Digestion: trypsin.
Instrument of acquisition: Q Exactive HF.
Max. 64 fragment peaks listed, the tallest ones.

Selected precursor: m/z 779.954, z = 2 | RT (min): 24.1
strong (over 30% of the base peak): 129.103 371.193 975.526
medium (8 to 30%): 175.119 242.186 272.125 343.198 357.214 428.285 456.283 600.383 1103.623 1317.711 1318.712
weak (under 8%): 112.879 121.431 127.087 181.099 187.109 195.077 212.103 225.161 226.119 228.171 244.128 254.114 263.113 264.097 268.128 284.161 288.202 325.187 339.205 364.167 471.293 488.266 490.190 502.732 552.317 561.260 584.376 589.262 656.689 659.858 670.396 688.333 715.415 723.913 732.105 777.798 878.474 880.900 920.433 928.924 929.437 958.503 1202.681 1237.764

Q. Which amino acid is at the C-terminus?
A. It is arginine (R).

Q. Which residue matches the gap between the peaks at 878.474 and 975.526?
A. Peak-to-peak difference 97.052; matches proline (P), residue mass 97.053.

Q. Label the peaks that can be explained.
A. 175.119 [y1], 288.202 [y2], 600.383 [y5], 715.415 [y6], 878.474 [y7], 975.526 [y8], 488.266 [y8²⁺], 1103.623 [y9], 552.317 [y9²⁺], 1202.681 [y10], 1317.711 [y11], 242.186 [b2], 357.214 [b3], 456.283 [b4], 584.376 [b5], 958.503 [y8-NH3], 225.161 [b2-NH3], 339.205 [b3-H2O], 428.285 [a4], 228.171 [VK internal], 244.128 [KD internal], 343.198 [KDV internal], 471.293 [KDVK internal], 490.190 [PYDN internal], 589.262 [PYDNV internal], 688.333 [PYDNVV internal], 1318.712 [y11 isotope]

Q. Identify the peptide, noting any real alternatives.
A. IKDVKPYDNVVIR
ID confidence: 0.99

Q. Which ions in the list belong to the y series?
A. y1, y2, y5, y6, y7, y8, y9, y10 and y11.

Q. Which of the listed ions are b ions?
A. b2, b3, b4 and b5.

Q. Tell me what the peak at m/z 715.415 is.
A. m/z 715.415: y6, the last 6 residues (DNVVIR), charge 1+.